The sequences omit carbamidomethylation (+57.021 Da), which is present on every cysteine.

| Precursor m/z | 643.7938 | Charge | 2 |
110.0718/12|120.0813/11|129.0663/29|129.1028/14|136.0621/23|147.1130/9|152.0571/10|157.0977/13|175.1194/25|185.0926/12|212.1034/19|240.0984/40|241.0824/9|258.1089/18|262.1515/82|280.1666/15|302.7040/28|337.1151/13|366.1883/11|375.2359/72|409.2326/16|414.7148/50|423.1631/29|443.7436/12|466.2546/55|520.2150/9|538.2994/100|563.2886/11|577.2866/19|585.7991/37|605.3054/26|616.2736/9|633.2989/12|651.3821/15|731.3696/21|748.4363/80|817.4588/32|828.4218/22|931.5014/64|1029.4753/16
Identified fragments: 175.1194 is y1, 262.1515 is y2, 375.2359 is y3, 538.2994 is y4, 651.3821 is y5, 748.4363 is y6, 1029.4753 is y8, 258.1089 is b2, 817.4588 is y7-H3PO4, 409.2326 is y7-H3PO4++, 931.5014 is y8-H3PO4, 466.2546 is y8-H3PO4++, 240.0984 is b2-H2O, 241.0824 is b2-NH3
Top hit: EQNS(+79.97)PIYISR, confident, 99%
Calculated mass: 1285.5704 Da
Error: +2.1 ppm
Matched intensity: 57%
Bond coverage: 7 of 9
Measured neutral mass: 1285.573 Da

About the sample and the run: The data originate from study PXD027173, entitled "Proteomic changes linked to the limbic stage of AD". Sample species: Homo sapiens. Recorded for this sample: material: brain tissue, hippocampal formation; clinical group: Alzheimer's disease (Braak stage III-IV); extract: Fe(III)-IMAC phosphopeptide enrichment. Proteins were subjected to digestion with trypsin. The measurements used Q Exactive HF as the mass spectrometer and HCD for fragmentation.